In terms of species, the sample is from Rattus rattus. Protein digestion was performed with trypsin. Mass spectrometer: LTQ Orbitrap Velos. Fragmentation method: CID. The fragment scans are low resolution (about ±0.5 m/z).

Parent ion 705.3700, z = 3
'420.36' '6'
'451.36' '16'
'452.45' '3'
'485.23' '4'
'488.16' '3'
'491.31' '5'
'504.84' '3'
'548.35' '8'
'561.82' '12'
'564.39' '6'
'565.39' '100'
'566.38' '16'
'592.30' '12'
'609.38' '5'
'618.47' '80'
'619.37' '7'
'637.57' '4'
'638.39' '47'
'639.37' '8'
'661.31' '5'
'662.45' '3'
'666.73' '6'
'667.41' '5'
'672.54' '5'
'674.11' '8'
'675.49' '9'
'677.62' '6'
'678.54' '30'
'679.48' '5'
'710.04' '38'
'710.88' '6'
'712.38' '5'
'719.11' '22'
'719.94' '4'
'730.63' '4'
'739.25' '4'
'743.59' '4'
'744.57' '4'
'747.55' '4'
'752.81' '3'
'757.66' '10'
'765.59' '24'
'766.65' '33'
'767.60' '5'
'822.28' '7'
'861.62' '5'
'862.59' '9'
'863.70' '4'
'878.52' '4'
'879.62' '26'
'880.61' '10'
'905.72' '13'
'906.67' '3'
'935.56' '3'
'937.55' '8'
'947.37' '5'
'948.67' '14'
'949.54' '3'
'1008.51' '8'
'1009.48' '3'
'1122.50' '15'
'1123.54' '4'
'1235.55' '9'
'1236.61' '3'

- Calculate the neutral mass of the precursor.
  The neutral mass is 2113.088 Da, from (m/z − 1.00728) × 3.

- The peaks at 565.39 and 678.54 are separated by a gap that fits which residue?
  The residue matching the gap of 113.15 is leucine or isoleucine (L/I), residue mass 113.08.

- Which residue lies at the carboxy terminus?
  It is lysine (K).

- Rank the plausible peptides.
  [iTRAQ8plex]-DAM[Oxidation]PSDANLNSINK[iTRAQ8plex] (prob. 0.99)

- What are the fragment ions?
  y2 (565.39); b9(2+) (618.47); b3 (638.39); b11-H2O(2+) (710.04); b12-H2O(2+) (766.65); y3 (678.54); y5 (879.62); y4 (765.59); b11(2+) (719.11); y1 (451.36); y2 isotope (566.38); b8 (1122.50); b8(2+) (561.82); y5 isotope (880.61); y5-NH3 (862.59); b10(2+) (675.49); b9 (1235.55); b6 (937.55); b7 (1008.51); y2-NH3 (548.35); b3 isotope (639.37); b1 (420.36); b2 (491.31); y3 isotope (679.48); y5-H2O (861.62); b8 isotope (1123.54); y4-H2O (747.55); y5-NH3 isotope (863.70); b7(2+) (504.84); b9 isotope (1236.61); b7 isotope (1009.48); y1 isotope (452.45)

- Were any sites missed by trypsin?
  No.

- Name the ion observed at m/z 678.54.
  m/z 678.54 is labelled y3, which refers to the last 3 residues (INK), charge 1+.

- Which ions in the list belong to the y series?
  y1, y2, y3, y4 and y5.

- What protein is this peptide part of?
  Protein phosphatase 3 catalytic subunit alpha (Ppp3ca, P63329, Rattus norvegicus), residues 488 to 501.